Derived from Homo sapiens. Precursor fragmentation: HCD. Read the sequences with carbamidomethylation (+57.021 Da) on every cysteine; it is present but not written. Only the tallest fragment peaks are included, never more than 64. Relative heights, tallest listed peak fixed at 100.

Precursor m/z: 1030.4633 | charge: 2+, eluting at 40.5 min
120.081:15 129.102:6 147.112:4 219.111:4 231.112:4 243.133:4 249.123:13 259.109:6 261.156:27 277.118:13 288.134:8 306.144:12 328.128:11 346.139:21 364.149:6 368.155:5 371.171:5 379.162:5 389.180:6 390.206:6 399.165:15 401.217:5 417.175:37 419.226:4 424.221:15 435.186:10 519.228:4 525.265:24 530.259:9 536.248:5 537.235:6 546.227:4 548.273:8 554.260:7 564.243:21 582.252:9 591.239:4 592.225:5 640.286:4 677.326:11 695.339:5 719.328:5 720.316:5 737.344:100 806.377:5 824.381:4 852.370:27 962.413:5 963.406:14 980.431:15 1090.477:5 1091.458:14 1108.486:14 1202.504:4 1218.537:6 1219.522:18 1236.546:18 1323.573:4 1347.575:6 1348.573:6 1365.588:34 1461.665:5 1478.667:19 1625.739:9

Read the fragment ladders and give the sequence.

In neutral form, the 2+ precursor at m/z 1030.4633 has a mass of 2058.912 Da.

y ions: C-terminus first, starting mass water plus a proton (19.018):
y1 147.112: +128.094 = K
y2 261.156: +114.044 = N
y3 424.221: +163.065 = Y
y4 525.265: +101.044 = T
y5 640.286: +115.021 = D
y6 737.344: +97.058 = P
y7 852.370: +115.026 = D
y8 980.431: +128.061 = Q
y9 1108.486: +128.055 = Q
y10 1236.546: +128.060 = Q
y11 1365.588: +129.042 = E
y12 1478.667: +113.079 = L/I
y13 1625.739: +147.072 = F
End of the y ladder to MH+: 434.18 = unidentified residues

Stepping through the b ions from the N-terminus, beginning from a proton (1.007):
b2 277.118: +276.111 = a gap that may be E + F (this step gives no order)
b3 364.149: +87.031 = S
b4 435.186: +71.037 = A
b5 582.252: +147.066 = F
b6 695.339: +113.087 = L/I
b7 824.381: +129.042 = E
b 1323.573: +499.192 = unidentified residues

Sequence with mass gaps: [gap 276.111]SAFLEQQQDPDTYNK. L = Leu or Ile.

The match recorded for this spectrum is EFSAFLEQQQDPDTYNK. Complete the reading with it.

Gap 276.111 -> EF (276.111)
Whole peptide: calculated 2058.917 Da, measured 2058.912.

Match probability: 0.99
Peaks accounted for: 120.081 imm F; 129.102 y_1-H2O+; 147.112 y_1+; 219.111 internal AF; 243.133 internal LE; 249.123 a_2+; 259.109 b_2-H2O+; 261.156 y_2+; 277.118 b_2+; 288.134 internal FSA-H2O; 306.144 internal FSA; 346.139 b_3-H2O+; 364.149 b_3+; 379.162 internal TYN; 417.175 b_4-H2O+; 419.226 internal SAFL; 424.221 y_3+; 435.186 b_4+; 525.265 y_4+; 554.260 a_5+; 564.243 b_5-H2O+; 582.252 b_5+; 591.239 internal PDTYN; 640.286 y_5+; 677.326 b_6-H2O+; 695.339 b_6+; 719.328 y_6-H2O+; 720.316 y_6-NH3+; 737.344 y_6+; 806.377 b_7-H2O+; 824.381 b_7+; 852.370 y_7+; 962.413 y_8-H2O+; 963.406 y_8-NH3+; 980.431 y_8+; 1090.477 y_9-H2O+; 1091.458 y_9-NH3+; 1108.486 y_9+; 1218.537 y_10-H2O+; 1219.522 y_10-NH3+; 1236.546 y_10+; 1323.573 b_11+; 1347.575 y_11-H2O+; 1348.573 y_11-NH3+; 1365.588 y_11+; 1478.667 y_12+; 1625.739 y_13+